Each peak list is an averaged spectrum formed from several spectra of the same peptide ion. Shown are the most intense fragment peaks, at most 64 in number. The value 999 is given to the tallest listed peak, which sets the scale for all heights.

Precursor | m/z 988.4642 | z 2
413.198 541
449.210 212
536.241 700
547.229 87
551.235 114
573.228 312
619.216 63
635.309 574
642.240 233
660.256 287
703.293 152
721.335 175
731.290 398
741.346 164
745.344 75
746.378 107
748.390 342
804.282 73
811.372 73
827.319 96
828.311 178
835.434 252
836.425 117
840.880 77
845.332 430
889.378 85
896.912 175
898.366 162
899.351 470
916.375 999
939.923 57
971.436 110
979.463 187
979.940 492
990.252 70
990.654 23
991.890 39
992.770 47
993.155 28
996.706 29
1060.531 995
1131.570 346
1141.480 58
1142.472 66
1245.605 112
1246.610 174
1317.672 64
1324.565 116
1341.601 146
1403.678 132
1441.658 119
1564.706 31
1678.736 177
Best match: PSIDC(+57.02)SANAPQSLVSGMNK
How sure: 0.99
Modified residues: carbamidomethylation on C5
Formula: C80H134N24O30S2
Matched intensity: 82%
Bonds covered: 13 of 18
Peak assignments:
- 916.38: b9
- 1060.53: y10
- 536.24: y5
- 635.31: y6
- 413.20: b4
- 979.94: parent-NH3++
- 899.35: b9-NH3
- 845.33: b8
- 731.29: b7
- 1131.57: y11
- 748.39: y7
- 573.23: b5
- 660.26: b6
- 835.43: y8
- 642.24: b6-H2O
- 449.21: y4
- 979.46: parent-H2O++
- 828.31: b8-NH3
- 1678.74: y16
- 898.37: b9-H2O
- 703.29: a7
- 1341.60: b13
- 1403.68: y14
- 836.43: y8 M+1
- 1324.57: b13-NH3
- 1245.61: y12
- 827.32: b8-H2O
- 1142.47: b11 M+1
- 1141.48: b11
- 939.92: y18++

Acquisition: Taxon: Zea mays. The spectra were recorded with CID fragmentation.